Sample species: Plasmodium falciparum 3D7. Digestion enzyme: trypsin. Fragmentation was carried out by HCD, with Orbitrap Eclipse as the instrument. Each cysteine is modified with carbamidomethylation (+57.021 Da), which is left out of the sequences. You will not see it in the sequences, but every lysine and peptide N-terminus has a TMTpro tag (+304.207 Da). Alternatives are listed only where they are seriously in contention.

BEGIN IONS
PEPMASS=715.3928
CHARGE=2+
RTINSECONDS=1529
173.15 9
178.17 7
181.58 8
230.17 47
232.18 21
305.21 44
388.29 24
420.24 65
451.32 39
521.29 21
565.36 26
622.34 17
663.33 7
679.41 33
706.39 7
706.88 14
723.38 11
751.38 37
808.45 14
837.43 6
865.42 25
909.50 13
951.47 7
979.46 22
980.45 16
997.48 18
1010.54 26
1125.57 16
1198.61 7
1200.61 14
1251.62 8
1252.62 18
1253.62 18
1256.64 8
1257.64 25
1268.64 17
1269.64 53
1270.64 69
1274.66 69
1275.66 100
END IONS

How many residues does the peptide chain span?
7 residues.

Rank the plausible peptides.
DTTENNK (99%)

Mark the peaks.
whole tag at 305.21, b1 at 420.24, y1 at 451.32, b2 at 521.29, y2 at 565.36, b3 at 622.34, y3 at 679.41, p-H2O++ at 706.39, p-NH3++ at 706.88, a4 at 723.38, b4 at 751.38, y4 at 808.45, a5 at 837.43, b5 at 865.42, y5 at 909.50, a6 at 951.47, b6 at 979.46, y6 at 1010.54

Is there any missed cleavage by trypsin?
No.

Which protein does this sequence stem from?
Serine-repeat antigen protein 5 (SERA5, Q9TY95), residues 285 to 291.

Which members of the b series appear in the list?
b1, b2, b3, b4, b5 and b6.

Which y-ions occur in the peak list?
y1, y2, y3, y4, y5 and y6.